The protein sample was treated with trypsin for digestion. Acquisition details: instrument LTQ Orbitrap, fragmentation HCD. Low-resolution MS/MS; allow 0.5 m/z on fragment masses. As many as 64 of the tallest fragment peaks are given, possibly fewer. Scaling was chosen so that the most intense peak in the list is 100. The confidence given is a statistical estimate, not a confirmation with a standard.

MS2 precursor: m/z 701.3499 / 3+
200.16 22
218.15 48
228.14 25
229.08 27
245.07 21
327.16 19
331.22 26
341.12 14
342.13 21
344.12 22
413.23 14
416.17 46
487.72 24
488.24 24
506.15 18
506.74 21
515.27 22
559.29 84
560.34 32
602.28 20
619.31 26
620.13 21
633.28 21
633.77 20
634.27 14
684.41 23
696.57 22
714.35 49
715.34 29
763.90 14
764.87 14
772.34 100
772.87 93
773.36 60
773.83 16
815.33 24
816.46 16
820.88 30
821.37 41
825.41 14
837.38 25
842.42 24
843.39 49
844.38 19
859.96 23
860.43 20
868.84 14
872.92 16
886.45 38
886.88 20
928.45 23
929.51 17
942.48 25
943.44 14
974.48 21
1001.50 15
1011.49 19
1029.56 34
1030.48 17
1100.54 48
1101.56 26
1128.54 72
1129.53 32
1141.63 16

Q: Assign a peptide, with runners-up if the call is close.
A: TGVRQGDEVSVHYDPMIAK
Match confidence: very high

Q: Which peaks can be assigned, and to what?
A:
200.16  y2-H2O
218.15  y2
331.22  y3
487.72  y8++
515.27  b10++ or b14+++
559.29  y5
560.34  y5 isotope
633.28  b12++
714.35  b7
715.34  b7 isotope
772.34  b14++
821.37  b15++
825.41  b8-H2O
837.38  y7
843.39  b8
844.38  b8 isotope
886.45  b16++
942.48  b9
943.44  b9 isotope
974.48  y8
1011.49  b10-H2O
1029.56  b10
1030.48  b10 isotope
1128.54  b11
1129.53  b11 isotope

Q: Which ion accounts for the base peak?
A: Peak m/z 772.34 -> b14++: the first 14 residues (TGVRQGDEVSVHYD), charge 2+.

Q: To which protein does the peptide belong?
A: Methylcrotonoyl-CoA carboxylase subunit alpha, mitochondrial (MCCC1, Q96RQ3), residues 418 to 436.

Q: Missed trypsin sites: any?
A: Total missed: 1 (after R4).

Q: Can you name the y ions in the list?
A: y2, y3, y5, y7 and y8.